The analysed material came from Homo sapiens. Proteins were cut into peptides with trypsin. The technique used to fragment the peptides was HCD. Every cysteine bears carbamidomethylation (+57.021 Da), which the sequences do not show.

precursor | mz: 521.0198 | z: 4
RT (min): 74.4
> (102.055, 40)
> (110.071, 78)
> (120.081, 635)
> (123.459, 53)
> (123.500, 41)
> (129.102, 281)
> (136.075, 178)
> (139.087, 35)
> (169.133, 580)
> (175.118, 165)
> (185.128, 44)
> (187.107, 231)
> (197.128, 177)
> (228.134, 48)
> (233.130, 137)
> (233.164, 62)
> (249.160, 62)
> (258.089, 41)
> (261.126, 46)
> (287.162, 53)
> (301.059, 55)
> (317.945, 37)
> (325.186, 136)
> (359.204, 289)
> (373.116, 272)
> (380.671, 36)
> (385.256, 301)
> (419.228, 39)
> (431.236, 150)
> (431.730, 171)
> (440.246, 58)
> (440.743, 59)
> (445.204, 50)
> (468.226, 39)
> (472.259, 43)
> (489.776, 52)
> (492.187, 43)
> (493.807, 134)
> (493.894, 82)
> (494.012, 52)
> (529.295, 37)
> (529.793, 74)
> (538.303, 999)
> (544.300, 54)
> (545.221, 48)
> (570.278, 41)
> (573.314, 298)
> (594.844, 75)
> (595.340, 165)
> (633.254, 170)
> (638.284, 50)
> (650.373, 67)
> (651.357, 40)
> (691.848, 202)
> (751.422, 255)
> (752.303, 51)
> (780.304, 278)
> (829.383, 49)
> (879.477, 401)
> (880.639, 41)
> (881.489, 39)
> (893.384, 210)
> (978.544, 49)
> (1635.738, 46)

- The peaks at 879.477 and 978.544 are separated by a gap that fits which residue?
  Spacing 99.067 -> valine (V), residue mass 99.068.

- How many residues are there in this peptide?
  Length: 17 residues.

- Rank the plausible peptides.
  M(ox)IPCDFLIPVQTQHPIR - 99%

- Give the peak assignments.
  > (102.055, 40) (?)
> (110.071, 78) (immonium H)
> (120.081, 635) (immonium F)
> (123.459, 53) (?)
> (123.500, 41) (?)
> (129.102, 281) (?)
> (136.075, 178) (?)
> (139.087, 35) (?)
> (169.133, 580) (?)
> (175.118, 165) (y1)
> (185.128, 44) (?)
> (187.107, 231) (?)
> (197.128, 177) (b2-CH4SO)
> (228.134, 48) (int VQ)
> (233.130, 137) (a2)
> (233.164, 62) (?)
> (249.160, 62) (?)
> (258.089, 41) (int PC)
> (261.126, 46) (b2)
> (287.162, 53) (?)
> (301.059, 55) (?)
> (317.945, 37) (?)
> (325.186, 136) (int PVQ)
> (359.204, 289) (y9+++)
> (373.116, 272) (int PCD)
> (380.671, 36) (?)
> (385.256, 301) (y3)
> (419.228, 39) (?)
> (431.236, 150) (y7-H2O++)
> (431.730, 171) (y7-NH3++)
> (440.246, 58) (y7++)
> (440.743, 59) (?)
> (445.204, 50) (?)
> (468.226, 39) (?)
> (472.259, 43) (?)
> (489.776, 52) (y8++)
> (492.187, 43) (?)
> (493.807, 134) (?)
> (493.894, 82) (?)
> (494.012, 52) (?)
> (529.295, 37) (y9-H2O++)
> (529.793, 74) (y9-NH3++)
> (538.303, 999) (y9++)
> (544.300, 54) (?)
> (545.221, 48) (?)
> (570.278, 41) (?)
> (573.314, 298) (?)
> (594.844, 75) (y10++)
> (595.340, 165) (?)
> (633.254, 170) (?)
> (638.284, 50) (?)
> (650.373, 67) (y5)
> (651.357, 40) (?)
> (691.848, 202) (?)
> (751.422, 255) (y6)
> (752.303, 51) (a6)
> (780.304, 278) (b6)
> (829.383, 49) (b7-CH4SO)
> (879.477, 401) (y7)
> (880.639, 41) (?)
> (881.489, 39) (?)
> (893.384, 210) (b7)
> (978.544, 49) (y8)
> (1635.738, 46) (?)

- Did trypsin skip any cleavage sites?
  None.